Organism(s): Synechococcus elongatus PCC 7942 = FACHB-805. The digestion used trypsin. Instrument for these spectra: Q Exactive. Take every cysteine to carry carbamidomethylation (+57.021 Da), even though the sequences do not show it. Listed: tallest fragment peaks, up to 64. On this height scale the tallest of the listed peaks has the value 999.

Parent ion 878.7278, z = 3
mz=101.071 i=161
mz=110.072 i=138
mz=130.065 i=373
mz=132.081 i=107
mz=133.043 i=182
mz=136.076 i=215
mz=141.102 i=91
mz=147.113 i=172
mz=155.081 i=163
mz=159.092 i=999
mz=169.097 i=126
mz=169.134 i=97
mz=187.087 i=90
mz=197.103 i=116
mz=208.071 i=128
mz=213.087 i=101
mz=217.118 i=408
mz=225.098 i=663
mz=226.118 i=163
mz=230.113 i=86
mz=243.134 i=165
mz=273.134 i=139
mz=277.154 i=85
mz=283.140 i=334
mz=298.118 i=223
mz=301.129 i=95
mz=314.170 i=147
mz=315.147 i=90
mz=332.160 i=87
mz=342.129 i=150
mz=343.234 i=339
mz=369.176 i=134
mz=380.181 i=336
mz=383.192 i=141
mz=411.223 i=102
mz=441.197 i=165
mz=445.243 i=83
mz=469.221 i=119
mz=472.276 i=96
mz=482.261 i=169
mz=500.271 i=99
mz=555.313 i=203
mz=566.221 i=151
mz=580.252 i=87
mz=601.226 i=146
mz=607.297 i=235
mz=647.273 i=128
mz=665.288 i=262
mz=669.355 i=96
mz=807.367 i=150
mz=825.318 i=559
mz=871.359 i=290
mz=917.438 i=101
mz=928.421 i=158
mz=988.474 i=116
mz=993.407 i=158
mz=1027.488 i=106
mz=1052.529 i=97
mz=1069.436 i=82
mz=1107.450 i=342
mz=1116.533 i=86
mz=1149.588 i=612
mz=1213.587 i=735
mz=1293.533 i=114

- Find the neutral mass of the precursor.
  Take the m/z, subtract 1.00728, multiply what remains by 3, and you get 2633.162 Da.

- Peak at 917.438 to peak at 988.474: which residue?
  The step is 71.036; alanine (A) has residue mass 71.037 and matches it.

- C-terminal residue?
  K (lysine).

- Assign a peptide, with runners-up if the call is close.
  SHPDEVCPANWQPGAATM[+15.9949]NPDPVK, confident

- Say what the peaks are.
  147.113 y1; 343.234 y3; 555.313 y5; 669.355 y6; 917.438 y8; 988.474 y9; 1116.533 y11; 1213.587 y12; 607.297 y12++; 225.098 b2; 566.221 b5; 665.288 b6; 825.318 b7; 993.407 b9; 1107.450 b10; 1293.533 b11; 647.273 b11++; 1052.529 y11-CH4SO; 1149.588 y12-CH4SO; 197.103 a2; 141.102 int. PA-CO; 155.081 int. PG; 169.097 int. PA; 213.087 int. PD; 226.118 int. QP; 273.134 int. NW-CO; 283.140 int. PAN; 301.129 int. NW; 315.147 int. WQ; 342.129 int. PDE; 441.197 int. PDEV; 469.221 int. PANW; 601.226 int. PDEVC; 101.071 Q immonium; 110.072 H immonium; 133.043 C(cam) immonium; 159.092 W immonium

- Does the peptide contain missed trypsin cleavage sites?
  Missed sites: 0.

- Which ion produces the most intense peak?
  The identity of the m/z 159.092 peak is W immonium: the immonium ion of tryptophan.

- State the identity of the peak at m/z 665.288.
  The peak at m/z 665.288 is b6: the first 6 residues (SHPDEV), charge 1+.